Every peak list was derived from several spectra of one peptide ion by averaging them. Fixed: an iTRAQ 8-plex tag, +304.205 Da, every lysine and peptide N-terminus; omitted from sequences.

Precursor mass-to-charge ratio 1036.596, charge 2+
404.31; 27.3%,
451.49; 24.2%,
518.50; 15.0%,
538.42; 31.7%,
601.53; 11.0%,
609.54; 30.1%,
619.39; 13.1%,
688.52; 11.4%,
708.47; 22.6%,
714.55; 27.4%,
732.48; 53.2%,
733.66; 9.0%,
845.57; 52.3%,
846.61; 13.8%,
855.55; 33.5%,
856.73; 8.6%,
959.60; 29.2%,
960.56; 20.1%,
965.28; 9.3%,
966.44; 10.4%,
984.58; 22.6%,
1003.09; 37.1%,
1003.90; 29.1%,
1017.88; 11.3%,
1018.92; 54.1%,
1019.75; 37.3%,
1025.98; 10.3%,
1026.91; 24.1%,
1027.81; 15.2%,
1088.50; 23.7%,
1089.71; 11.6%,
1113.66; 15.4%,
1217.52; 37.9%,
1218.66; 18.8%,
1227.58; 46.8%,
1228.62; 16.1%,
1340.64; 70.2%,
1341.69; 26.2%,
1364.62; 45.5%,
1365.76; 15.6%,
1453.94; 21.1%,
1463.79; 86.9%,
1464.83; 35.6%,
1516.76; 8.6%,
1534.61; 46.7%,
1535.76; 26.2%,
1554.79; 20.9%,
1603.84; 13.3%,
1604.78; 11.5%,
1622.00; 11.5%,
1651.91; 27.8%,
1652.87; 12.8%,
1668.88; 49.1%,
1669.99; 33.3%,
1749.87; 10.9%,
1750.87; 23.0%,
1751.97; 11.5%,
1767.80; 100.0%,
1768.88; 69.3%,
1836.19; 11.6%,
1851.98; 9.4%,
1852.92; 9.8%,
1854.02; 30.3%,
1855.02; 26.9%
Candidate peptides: {"VNTILNEEFVASK": "99%"}
PTMs: only the fixed ones
Formula: C79[13C]14H154N22[15N]2O28
Monoisotopic mass: 2071.1775 Da
Intensity explained: 62%
Stretches of unproven order: none
Peak identities:
b1: 404.31
y1: 451.49
y2: 538.42
y3: 609.54
b3: 619.39
y4: 708.47
b4-H2O: 714.55
b4: 732.48
b4 13C: 733.66
b5: 845.57
b5 13C: 846.61
y5: 855.55
y5 13C: 856.73
b6: 959.60
b6 13C: 960.56
y6: 984.58
b7: 1088.50
y7: 1113.66
b8: 1217.52
b8 13C: 1218.66
y8: 1227.58
y8 13C: 1228.62
y9: 1340.64
y9 13C: 1341.69
b9: 1364.62
b9 13C: 1365.76
y10: 1453.94
b10: 1463.79
b10 13C: 1464.83
b11-H2O: 1516.76
y11: 1554.79
b12-H2O: 1603.84
b12-H2O 13C: 1604.78
b12: 1622.00
y12-NH3: 1651.91
y12-NH3 13C: 1652.87
y12: 1668.88
y12 13C: 1669.99

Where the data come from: In terms of species, the sample is from Arabidopsis thaliana. Fragmentation = CID. Fragments were measured at unit resolution, so match them within 0.5 m/z.